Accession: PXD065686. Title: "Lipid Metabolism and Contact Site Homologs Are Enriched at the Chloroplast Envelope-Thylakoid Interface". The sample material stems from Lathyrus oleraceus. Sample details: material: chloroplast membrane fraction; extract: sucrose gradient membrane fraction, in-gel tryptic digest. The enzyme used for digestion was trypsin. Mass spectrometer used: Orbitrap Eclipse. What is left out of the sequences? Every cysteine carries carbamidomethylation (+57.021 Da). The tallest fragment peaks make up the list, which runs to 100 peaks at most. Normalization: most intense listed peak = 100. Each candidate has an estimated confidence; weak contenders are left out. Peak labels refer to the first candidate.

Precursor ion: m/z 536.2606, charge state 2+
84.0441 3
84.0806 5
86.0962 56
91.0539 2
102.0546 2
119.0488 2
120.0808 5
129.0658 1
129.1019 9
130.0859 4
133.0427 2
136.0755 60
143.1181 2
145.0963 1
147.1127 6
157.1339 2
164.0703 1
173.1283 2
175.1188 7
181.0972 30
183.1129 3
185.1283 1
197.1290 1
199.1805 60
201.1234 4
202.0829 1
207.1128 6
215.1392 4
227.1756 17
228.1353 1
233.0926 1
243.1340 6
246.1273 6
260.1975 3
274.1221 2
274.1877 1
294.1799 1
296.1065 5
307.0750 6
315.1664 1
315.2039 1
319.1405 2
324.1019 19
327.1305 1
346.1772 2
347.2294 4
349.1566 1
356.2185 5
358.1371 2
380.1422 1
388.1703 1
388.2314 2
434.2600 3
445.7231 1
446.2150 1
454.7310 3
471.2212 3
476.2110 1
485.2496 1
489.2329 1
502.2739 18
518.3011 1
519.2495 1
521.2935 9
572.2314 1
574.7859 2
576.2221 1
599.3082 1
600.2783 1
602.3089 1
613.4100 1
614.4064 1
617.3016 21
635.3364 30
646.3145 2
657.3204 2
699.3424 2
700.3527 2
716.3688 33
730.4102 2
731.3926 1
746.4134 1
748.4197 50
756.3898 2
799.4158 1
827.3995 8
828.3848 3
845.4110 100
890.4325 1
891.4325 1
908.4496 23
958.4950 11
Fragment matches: y(1) +K = 147.1127; y(2) +L = 260.1975; y(3) +S = 347.2294; y(4) +S = 434.2600; y(5) +S = 521.2935; y(6) +N = 635.3364; y(7) +I = 748.4197; y(8) +C = 908.4496; y(8)²⁺ = 454.7310; b(2) +YC = 324.1019; y(1)-H2O = 129.1019; y(1)-NH3 = 130.0859; y(7)-H2O = 730.4102; y(7)-NH3 = 731.3926; y(8)-H2O = 890.4325; y(8)-NH3 = 891.4325; y(8)-H2O²⁺ = 445.7231; y(8)-NH3²⁺ = 446.2150; a(2) = 296.1065; int(INS) = 315.1664; Imm-K-NH3 = 84.0806; Imm-L/I = 86.0962; Imm-C(cam) = 133.0427; Imm-Y = 136.0755
Suggested sequence: YCINSSSLK
Match confidence: 99%
PTMs: only the fixed ones
Share of listed intensity explained: 42%
Backbone bonds with an ion: 8 of 8
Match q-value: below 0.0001
Protein's organism: Pisum sativum